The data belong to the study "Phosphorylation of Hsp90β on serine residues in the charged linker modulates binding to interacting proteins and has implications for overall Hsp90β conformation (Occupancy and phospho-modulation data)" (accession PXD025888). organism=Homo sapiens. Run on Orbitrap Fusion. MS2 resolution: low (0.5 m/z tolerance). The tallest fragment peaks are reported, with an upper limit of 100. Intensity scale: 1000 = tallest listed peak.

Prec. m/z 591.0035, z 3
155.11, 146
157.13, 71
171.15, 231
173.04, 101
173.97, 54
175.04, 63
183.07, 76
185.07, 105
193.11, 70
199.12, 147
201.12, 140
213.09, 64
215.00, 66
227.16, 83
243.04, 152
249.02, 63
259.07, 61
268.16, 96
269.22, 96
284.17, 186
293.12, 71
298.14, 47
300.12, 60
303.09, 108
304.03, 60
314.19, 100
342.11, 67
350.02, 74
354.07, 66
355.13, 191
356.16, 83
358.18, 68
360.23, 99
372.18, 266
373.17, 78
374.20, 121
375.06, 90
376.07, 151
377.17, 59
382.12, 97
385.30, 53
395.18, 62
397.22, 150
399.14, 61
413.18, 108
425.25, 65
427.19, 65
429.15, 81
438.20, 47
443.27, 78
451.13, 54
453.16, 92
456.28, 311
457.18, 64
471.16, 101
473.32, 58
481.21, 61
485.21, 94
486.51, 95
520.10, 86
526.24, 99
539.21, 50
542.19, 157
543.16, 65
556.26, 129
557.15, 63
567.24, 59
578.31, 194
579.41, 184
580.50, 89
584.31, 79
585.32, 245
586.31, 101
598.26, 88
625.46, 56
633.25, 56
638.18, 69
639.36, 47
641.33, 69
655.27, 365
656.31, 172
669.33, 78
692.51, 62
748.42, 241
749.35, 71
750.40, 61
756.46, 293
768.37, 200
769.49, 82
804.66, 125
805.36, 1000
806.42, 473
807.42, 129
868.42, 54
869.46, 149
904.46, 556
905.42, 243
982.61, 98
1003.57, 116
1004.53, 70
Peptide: VAIIEELVVGYETSLK(+8) (prob. 0.99)
Chemical formula: C75[13C]6H135N15[15N]2O26 | Monoisotopic mass: 1769.9906 Da | Precursor mass error: -1.1 ppm | Explained intensity: 44% | Cleavages seen: 14 of 15 | Protein match: N-alpha-acetyltransferase 15, NatA auxiliary subunit (NAA15, Q9BXJ9) | Neutral mass: 1769.989 Da | Order taken from the database: V1-A2
Assignments:
y1 155.11
b2 171.15
y2 268.16
b3 284.17
y5²⁺ 293.12
y3 355.13
b4 397.22
y4 456.28
y4 13C 457.18
b5 526.24
y5 585.32
y5 13C 586.31
b6 655.27
b6 13C 656.31
y6 748.42
y6 13C 749.35
b7 768.37
b7 13C 769.49
y7 805.36
y7 13C 806.42
y8 904.46
y8 13C 905.42
y9 1003.57
y9 13C 1004.53